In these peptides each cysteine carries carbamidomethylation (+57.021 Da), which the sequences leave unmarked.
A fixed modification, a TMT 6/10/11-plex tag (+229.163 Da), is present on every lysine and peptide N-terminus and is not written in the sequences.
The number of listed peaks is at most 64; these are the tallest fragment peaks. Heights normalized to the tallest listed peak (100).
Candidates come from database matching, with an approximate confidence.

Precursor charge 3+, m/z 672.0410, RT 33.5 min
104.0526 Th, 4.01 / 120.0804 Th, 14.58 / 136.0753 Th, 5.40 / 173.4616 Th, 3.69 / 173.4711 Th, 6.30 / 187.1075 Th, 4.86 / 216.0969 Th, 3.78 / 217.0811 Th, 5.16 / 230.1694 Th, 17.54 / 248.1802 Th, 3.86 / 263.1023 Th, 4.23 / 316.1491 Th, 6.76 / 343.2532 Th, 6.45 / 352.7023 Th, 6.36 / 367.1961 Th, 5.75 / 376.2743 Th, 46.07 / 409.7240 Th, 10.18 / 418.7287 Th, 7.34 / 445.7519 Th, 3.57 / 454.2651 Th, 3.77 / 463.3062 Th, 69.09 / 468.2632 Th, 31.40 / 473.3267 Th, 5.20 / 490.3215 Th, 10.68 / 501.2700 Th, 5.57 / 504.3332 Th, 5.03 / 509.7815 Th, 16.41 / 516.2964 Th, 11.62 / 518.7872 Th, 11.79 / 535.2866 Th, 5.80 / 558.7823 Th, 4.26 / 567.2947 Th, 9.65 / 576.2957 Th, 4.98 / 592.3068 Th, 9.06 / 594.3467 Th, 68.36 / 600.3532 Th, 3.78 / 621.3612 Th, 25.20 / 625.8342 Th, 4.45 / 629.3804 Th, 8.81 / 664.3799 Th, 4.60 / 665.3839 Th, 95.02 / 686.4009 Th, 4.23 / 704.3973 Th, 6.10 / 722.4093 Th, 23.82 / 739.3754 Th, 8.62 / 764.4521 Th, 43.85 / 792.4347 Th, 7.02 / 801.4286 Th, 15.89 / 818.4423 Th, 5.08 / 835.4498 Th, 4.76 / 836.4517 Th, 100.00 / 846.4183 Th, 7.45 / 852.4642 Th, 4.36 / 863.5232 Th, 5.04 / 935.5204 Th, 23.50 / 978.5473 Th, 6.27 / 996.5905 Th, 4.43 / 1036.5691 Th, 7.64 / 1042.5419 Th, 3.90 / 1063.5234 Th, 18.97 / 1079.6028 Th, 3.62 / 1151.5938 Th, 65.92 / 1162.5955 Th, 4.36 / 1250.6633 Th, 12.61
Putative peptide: IFMTNVTDVVAMSK, near certain
Molecular formula: C84[13C]8H154N18[15N]2O25S2 | Calculated monoisotopic mass: 2013.1045 Da | Mass error: -1.6 ppm | Bonds covered: 13 of 13 | Protein: Uncharacterized protein (CTHT_0019780, G0S360) | Protein's organism: Chaetomium thermophilum | Neutral mass: 2013.101 Da | Residues the ladder does not order: none
Annotation:
- 104.0526: immonium M
- 120.0804: immonium F
- 216.0969: int TN
- 217.0811: int TD
- 230.1694: cleaved tag
- 316.1491: int VTD
- 343.2532: b1
- 376.2743: y1
- 463.3062: y2
- 490.3215: b2
- 594.3467: y3
- 621.3612: b3
- 665.3839: y4
- 704.3973: b4-H2O
- 722.4093: b4
- 764.4521: y5
- 818.4423: b5-H2O
- 836.4517: b5
- 863.5232: y6
- 935.5204: b6
- 978.5473: y7
- 1036.5691: b7
- 1079.6028: y8
- 1151.5938: b8
- 1250.6633: b9

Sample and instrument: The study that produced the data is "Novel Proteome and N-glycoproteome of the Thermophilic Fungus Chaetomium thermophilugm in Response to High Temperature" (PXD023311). Sample origin: Thermochaetoides thermophila. Recorded for this sample: strain: CGMCC 3.17990; material: mycelium; medium: CCM medium; time: 3 days growth; temperature: 30, 50 and 55 °C mixed in one TMT set; fraction: 6. Digestion enzyme: trypsin. MS2 spectra: HCD, acquired on Q Exactive Plus.